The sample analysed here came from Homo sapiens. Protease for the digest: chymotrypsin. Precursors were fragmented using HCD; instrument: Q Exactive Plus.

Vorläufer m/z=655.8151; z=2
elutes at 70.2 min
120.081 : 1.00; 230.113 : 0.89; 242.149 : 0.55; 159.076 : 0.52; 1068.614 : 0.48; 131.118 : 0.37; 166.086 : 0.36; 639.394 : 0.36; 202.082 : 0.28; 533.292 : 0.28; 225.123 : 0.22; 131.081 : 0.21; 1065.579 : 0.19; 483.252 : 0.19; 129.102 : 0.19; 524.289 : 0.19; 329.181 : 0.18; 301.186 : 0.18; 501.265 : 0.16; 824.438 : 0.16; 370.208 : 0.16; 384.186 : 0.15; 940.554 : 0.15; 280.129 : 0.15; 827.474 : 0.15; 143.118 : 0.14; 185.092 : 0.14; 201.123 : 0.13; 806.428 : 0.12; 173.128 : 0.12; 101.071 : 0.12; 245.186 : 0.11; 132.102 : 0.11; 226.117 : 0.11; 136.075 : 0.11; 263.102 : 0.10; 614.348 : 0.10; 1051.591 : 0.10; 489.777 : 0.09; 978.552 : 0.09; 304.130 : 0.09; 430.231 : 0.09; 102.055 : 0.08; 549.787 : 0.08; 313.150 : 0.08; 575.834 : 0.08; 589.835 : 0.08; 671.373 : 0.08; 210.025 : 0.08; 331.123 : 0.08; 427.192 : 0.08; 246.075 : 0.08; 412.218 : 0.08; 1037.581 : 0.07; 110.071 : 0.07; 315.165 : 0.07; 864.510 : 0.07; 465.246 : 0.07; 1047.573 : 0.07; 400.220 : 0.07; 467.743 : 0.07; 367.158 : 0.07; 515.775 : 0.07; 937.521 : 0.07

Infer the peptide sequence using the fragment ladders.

The precursor sits at m/z 655.8151 with charge 2+, so the neutral mass is 1309.616 Da.

Here is the y series, read from the C-terminus and starting from water plus a proton (19.018):
y1 166.086: +147.068 = F
y2 280.129: +114.043 = N
y3 367.158: +87.029 = S
Beyond the last y ion, up to the whole peptide (MH+): 943.46 = an open gap

Start at 1.007 (a proton) and follow the b series from the N-terminus:
b2 159.076: +158.069 = tentatively A + S, or G + T, order unknown
b3 230.113: +71.037 = A
b4 329.181: +99.068 = V
b5 430.231: +101.050 = T
b6 501.265: +71.034 = A
b7 614.348: +113.083 = L/I

Joining the ladders at b 614.348 and y 367.158: 330.12 = an open gap

These steps get as far as <gap 158.069>AVTAL<gap 330.12>SNF, leaving the gaps open. L stands for leucine or isoleucine, which have the same mass.

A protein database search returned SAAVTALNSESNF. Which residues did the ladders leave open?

- SA: calculated 158.069, observed 158.069
- NSE: calculated 330.118, observed 330.12
The whole peptide comes to 1309.615 Da, against 1309.616 measured.

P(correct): 99%
Peak labels:
* 166.086 = y1
* 280.129 = y2
* 367.158 = y3
* 159.076 = b2
* 230.113 = b3
* 329.181 = b4
* 430.231 = b5
* 501.265 = b6
* 614.348 = b7
* 263.102 = y2-NH3
* 412.218 = b5-H2O
* 483.252 = b6-H2O
* 131.081 = a2
* 301.186 = a4
* 315.165 = internal LNS
* 331.123 = internal NSE
* 400.220 = internal TALN
* 102.055 = immonium E
* 120.081 = immonium F
Probable co-eluting peptide: LQQLRPQNSLL, 2+, precursor 655.38. Ions: y1 132.102, b2 242.149, y2 245.186, b3 370.208, b5 639.394, y6 671.373, y7 827.474, y8 940.554, b8 978.552, b9 1065.579, y9 1068.614